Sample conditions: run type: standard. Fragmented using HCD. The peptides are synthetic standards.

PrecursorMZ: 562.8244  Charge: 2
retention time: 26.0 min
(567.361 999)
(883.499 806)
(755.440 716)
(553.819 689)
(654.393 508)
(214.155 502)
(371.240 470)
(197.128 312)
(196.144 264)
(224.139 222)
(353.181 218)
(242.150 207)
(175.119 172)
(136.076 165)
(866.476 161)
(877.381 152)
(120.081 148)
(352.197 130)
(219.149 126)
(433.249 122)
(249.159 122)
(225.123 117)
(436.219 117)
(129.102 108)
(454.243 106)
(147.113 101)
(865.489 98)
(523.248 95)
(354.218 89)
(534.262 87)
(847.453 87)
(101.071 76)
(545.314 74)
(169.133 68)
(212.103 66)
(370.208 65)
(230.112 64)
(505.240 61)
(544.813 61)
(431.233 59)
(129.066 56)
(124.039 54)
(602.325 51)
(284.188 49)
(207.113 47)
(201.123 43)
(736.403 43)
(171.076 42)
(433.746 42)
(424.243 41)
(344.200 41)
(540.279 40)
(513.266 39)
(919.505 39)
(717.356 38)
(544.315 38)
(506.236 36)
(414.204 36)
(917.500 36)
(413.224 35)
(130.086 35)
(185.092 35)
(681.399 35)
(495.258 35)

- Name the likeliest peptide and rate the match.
  QIQTSPVPVR
Confidence in the match: near certain

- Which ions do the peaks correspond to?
  175.12 = y1, 371.24 = y3, 567.36 = y5, 284.19 = y5^2, 654.39 = y6, 755.44 = y7, 883.50 = y8, 242.15 = b2, 370.21 = b3, 865.49 = y8-H2O, 866.48 = y8-NH3, 433.25 = y8-H2O^2, 224.14 = b2-H2O, 225.12 = b2-NH3, 352.20 = b3-H2O, 353.18 = b3-NH3, 540.28 = b5-H2O, 736.40 = b7-H2O, 101.07 = a1, 214.16 = a2, 553.82 = parent-H2O^2, 169.13 = int. PV-CO, 185.09 = int. SP, 197.13 = int. PV, 212.10 = int. QT-H2O, 230.11 = int. QT

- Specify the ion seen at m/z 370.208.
  The peak at m/z 370.208 belongs to b3, i.e. the first 3 residues (QIQ), charge 1+.

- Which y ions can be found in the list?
  y1, y3, y5, y6, y7 and y8.